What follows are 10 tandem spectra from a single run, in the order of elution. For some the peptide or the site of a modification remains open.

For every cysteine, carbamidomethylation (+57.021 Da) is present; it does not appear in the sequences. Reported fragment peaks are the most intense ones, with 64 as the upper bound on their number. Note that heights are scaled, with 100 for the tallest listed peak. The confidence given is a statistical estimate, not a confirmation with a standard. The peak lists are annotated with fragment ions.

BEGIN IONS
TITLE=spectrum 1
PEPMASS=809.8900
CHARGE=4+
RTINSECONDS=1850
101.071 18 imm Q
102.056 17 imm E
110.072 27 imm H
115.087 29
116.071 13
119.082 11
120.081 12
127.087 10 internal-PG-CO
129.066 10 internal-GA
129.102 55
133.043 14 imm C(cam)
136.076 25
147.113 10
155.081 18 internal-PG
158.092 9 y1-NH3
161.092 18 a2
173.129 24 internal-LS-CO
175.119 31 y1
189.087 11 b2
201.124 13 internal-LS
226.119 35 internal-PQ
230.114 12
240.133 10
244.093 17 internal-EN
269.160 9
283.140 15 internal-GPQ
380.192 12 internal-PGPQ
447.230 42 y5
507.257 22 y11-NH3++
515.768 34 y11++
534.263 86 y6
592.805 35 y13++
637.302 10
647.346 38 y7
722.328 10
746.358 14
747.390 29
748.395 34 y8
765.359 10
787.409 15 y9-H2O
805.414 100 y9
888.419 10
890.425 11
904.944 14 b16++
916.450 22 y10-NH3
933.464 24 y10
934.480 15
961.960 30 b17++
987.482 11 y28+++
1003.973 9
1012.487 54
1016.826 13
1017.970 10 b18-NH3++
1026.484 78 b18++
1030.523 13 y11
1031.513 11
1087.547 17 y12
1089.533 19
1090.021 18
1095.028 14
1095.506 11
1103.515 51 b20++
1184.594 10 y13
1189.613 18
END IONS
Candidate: TSSCGVVHRPEREALENEPGPQGTLSGAGSR selected as M+1
Confidence: 90%
Cleavages seen: 14 of 30
Organism: Homo sapiens

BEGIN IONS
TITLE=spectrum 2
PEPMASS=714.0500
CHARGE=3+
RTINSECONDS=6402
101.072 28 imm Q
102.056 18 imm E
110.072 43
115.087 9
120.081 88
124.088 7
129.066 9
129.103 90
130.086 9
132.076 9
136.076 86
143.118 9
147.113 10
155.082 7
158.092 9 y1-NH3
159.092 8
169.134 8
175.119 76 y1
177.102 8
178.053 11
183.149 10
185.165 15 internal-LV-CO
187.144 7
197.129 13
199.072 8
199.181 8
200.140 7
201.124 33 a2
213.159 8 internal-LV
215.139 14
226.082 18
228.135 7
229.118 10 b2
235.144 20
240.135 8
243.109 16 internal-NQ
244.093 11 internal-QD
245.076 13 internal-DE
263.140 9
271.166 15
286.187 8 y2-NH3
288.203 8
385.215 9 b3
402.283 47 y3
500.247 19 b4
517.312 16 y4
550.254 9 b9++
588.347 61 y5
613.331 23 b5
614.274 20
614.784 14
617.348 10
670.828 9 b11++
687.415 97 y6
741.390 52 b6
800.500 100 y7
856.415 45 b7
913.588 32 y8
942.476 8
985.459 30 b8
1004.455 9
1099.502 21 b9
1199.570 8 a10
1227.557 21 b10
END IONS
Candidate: DIRDIQDENQLLVADVKR
Confidence: 99%
Cleavages seen: 15 of 17
Organism: Homo sapiens

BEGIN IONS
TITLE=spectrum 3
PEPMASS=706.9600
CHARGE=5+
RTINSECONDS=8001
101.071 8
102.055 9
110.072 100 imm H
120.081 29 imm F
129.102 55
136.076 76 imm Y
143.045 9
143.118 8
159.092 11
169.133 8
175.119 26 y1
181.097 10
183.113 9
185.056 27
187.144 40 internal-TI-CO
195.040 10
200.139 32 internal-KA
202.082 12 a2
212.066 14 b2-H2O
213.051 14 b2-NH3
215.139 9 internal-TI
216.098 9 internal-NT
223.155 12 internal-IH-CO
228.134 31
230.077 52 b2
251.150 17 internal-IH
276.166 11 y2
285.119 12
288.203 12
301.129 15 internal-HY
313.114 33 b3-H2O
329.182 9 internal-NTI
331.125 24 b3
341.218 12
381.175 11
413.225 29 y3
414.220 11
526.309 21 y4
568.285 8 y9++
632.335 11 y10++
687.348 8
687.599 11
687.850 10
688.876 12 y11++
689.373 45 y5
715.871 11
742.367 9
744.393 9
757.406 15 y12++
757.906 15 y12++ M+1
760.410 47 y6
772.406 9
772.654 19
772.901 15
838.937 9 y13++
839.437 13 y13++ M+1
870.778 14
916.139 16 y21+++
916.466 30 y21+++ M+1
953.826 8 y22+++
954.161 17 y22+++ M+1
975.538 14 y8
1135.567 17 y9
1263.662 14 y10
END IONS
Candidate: DNTIN(+0.98)LIHTFRDYLHYHIKCSKAYIHTR
Confidence: 95%
Cleavages seen: 16 of 27
Organism: Homo sapiens

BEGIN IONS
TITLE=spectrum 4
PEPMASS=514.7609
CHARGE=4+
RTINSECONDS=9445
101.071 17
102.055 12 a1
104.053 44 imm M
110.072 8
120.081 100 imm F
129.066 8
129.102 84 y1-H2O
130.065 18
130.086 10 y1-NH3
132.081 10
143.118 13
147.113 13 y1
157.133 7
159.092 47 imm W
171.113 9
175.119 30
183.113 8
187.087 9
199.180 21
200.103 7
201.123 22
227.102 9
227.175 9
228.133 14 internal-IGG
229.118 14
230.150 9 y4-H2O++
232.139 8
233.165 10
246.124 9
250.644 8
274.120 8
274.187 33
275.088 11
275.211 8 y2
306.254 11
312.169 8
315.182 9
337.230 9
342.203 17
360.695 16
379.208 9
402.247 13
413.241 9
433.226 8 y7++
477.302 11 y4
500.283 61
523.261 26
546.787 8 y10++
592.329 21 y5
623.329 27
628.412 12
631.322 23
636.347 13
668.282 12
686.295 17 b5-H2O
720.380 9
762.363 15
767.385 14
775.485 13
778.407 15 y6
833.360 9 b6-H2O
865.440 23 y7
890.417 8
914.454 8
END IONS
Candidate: EEWKMFIGGLSWDTTKK
Confidence: 90%
Cleavages seen: 7 of 16
Organism: Homo sapiens

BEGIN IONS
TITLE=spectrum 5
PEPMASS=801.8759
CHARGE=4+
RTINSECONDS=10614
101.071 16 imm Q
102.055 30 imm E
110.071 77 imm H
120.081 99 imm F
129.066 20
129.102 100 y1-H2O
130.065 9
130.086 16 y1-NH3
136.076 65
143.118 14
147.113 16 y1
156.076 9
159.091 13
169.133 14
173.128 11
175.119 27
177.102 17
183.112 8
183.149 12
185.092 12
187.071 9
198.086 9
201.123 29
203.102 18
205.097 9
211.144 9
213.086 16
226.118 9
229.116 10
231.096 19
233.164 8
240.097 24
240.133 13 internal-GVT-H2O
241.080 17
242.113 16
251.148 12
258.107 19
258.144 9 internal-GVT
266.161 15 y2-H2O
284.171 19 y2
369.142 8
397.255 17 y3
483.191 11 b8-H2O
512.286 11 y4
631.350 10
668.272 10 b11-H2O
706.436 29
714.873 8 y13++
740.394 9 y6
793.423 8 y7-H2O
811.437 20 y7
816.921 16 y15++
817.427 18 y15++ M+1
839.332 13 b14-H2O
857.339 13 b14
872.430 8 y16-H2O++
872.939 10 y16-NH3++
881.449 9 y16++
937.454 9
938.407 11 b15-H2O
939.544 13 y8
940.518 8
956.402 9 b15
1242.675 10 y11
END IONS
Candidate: GGGSGGGAGGAGGGVTEEQEGFADGFVKALDDLHK
Confidence: 90%
Cleavages seen: 13 of 34
Organism: Homo sapiens

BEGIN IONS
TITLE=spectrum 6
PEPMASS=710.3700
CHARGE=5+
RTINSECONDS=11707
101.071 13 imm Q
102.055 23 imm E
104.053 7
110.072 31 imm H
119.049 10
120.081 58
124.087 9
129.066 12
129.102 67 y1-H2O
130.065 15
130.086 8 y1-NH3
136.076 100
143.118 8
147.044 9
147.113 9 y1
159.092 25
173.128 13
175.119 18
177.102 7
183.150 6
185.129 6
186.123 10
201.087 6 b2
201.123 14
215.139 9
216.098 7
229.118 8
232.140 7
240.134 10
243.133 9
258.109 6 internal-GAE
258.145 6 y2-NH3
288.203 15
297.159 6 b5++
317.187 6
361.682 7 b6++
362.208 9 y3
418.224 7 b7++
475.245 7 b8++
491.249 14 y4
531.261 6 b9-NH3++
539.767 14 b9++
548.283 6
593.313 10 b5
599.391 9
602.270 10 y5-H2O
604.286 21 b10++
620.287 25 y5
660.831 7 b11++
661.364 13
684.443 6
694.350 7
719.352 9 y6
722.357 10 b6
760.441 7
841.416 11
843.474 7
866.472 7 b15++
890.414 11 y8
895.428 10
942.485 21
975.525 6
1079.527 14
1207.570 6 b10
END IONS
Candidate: AERVHELNEEIGKLLAKVEQ(+0.98)LGAEGNVEESQK
Confidence: 70%
Runners-up: AERVHELNEEIGKLLAKVEQLGAEGNVEESQK selected as M+1 - 10%; AERVHELNEEIGKLLAKVEQLGAEGN(+0.98)VEESQK - 10%
Organism: Homo sapiens

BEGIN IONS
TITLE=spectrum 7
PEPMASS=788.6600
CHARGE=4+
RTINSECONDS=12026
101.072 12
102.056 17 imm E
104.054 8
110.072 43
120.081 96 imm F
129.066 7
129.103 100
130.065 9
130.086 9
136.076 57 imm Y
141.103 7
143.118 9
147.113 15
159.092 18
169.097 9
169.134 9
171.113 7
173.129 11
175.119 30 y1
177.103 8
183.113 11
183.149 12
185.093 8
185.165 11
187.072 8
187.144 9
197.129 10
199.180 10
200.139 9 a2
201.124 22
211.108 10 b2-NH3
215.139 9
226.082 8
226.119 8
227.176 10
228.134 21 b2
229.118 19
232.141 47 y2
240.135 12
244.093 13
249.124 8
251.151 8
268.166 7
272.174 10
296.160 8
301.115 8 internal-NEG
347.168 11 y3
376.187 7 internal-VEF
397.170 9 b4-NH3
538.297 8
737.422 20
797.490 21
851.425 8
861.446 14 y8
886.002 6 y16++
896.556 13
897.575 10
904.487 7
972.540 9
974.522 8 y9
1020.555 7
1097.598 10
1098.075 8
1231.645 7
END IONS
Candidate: LNEGVVEFASYGDLKNAIEKLSGKEIN(+0.98)GR
Confidence: 90%
Cleavages seen: 7 of 28
Organism: Homo sapiens

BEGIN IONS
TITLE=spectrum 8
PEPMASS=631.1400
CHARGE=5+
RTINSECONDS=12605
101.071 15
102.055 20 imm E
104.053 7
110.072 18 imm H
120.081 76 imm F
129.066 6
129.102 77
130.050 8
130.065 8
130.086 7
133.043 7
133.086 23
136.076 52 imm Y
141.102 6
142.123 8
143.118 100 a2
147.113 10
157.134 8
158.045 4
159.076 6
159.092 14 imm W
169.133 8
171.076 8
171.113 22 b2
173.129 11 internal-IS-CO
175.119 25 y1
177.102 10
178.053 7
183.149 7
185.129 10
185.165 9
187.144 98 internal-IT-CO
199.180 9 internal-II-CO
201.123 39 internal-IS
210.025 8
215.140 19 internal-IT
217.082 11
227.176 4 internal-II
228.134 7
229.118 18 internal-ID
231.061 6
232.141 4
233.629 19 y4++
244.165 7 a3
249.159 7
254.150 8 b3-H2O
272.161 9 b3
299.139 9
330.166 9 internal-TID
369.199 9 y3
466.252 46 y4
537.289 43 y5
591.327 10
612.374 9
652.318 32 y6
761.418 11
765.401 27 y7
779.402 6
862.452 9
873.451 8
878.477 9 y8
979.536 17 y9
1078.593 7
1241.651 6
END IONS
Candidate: GITIDISLWKFETTKYYITIIDAPGHR
Confidence: 90%
Cleavages seen: 10 of 26
Organism: Homo sapiens

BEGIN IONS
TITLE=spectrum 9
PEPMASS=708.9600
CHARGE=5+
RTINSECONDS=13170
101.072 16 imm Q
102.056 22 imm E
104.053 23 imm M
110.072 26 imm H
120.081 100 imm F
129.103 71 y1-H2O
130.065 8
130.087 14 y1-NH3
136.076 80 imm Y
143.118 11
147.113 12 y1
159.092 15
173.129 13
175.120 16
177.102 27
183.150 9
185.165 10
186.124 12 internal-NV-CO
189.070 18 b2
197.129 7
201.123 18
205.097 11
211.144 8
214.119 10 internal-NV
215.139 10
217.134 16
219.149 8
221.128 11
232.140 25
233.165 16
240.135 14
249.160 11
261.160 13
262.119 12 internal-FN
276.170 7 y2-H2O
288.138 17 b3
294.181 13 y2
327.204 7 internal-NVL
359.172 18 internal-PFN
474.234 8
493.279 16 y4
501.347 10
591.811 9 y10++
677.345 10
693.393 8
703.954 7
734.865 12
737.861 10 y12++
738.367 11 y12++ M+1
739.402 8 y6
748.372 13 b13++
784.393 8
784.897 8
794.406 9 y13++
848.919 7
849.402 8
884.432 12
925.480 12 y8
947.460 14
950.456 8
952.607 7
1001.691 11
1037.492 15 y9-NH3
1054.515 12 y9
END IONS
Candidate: MGVVECAKHELLQPFNVLYEKEGEFVAQFK selected as M+1
Confidence: 90%
Cleavages seen: 12 of 29
Organism: Homo sapiens

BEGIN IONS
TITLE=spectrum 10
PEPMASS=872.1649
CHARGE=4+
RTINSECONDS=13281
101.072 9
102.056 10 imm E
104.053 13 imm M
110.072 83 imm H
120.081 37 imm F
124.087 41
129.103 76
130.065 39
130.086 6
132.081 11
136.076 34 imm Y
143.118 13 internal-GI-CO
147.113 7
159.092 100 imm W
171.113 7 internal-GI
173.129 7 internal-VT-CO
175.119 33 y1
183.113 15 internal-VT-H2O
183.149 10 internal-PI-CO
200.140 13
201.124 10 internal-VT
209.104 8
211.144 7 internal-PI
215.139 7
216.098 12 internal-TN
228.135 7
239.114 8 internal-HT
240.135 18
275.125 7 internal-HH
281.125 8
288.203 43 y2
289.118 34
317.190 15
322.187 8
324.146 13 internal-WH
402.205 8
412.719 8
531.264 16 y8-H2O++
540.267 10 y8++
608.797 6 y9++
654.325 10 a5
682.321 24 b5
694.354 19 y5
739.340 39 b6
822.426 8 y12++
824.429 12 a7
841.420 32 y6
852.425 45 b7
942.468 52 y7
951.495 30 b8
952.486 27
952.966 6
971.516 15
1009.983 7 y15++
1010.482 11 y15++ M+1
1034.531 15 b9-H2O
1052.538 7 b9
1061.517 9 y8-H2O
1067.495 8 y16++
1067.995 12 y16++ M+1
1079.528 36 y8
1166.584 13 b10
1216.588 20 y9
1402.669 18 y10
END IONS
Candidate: (+42.01)-YPIEHGIVTNWDDMEKIWHHTFYNELR
Confidence: 99%
Cleavages seen: 17 of 26

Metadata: The sample is from Homo sapiens. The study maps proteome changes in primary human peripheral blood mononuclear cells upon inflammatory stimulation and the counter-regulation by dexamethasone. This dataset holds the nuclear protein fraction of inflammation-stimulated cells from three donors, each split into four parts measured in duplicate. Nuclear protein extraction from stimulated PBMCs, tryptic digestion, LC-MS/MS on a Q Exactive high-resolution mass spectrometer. Sample details: material: peripheral blood mononuclear cells; treatment: inflammatory stimulation; extract: nuclear proteins; method: Q Exactive LC-MS/MS. The enzyme used for digestion was trypsin. The data were collected using HCD fragmentation.